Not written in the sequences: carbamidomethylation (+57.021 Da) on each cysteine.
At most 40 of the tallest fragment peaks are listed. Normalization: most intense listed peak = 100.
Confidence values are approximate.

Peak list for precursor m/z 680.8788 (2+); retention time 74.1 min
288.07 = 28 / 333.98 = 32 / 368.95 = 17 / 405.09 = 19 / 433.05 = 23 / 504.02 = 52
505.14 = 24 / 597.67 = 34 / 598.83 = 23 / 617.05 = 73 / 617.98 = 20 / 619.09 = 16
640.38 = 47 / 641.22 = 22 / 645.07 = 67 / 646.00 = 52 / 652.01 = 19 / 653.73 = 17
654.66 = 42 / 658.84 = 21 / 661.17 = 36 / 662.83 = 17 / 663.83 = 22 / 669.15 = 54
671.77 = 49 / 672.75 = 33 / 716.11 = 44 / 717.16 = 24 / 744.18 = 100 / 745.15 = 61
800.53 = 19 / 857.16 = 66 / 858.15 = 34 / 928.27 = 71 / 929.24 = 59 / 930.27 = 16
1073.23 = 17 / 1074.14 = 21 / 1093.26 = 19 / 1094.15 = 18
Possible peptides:
1. FADVAIVDEIIR (0.99)
Monoisotopic mass: 1359.7398 Da
Mass error: +2.4 ppm
Matched intensity: 55%
Backbone bonds with an ion: 6 of 11
Residues the ladder does not order: F1-D3, D8-I10, I11-R12
Matched peaks: 744.18 (y6), 617.05 (b6), 928.27 (y8), 645.07 (y5), 857.16 (y7), 745.15 (y6 isotope), 504.02 (b5), 671.77 (precursor-H2O++), 716.11 (b7), 858.15 (y7 isotope), 333.98 (b3), 288.07 (y2), 717.16 (b7 isotope), 505.14 (b5 isotope), 433.05 (b4), 617.98 (b6 isotope), 1073.23 (b10)

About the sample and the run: Untargeted LC-MS runs of samples labelled Opuntia (prickly pear cactus), in two groups coded E and EndoR that were acquired on different occasions. Cleavage enzyme: trypsin. For these spectra the fragmentation method was CID. MS2 resolution: low (0.5 m/z tolerance).